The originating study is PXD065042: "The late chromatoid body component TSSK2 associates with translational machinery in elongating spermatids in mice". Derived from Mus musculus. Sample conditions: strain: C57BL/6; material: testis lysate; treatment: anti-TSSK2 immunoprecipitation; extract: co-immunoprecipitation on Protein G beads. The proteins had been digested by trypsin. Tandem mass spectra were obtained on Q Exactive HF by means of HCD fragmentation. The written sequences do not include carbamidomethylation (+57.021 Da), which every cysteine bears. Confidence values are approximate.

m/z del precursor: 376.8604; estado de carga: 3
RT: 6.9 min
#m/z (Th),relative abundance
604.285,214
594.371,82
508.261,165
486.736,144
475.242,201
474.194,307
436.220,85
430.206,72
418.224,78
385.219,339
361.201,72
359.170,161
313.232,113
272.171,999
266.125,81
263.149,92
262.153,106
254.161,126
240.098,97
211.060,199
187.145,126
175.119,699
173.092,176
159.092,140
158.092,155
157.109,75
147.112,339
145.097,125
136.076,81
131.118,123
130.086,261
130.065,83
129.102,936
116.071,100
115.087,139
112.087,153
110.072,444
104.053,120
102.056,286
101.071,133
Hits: {"RPRDEGGWR": "99%"}
Error: +0.8 ppm; Bond coverage: 7 of 8; Organism: Mus musculus; Precursor neutral mass: 1127.559 Da; Residues whose order the peaks leave open: R3-D4
Matched peaks: [(102.06, "imm(E)"), (112.09, "imm(R-NH3)"), (157.11, "y1-H2O+"), (158.09, "y1-NH3+"), (159.09, "imm(W)"), (175.12, "y1+"), (254.16, "b2+"), (263.15, "b4++"), (361.20, "y2+"), (418.22, "y3+"), (475.24, "y4+"), (486.74, "y8++"), (508.26, "b4-NH3+"), (604.29, "y5+")]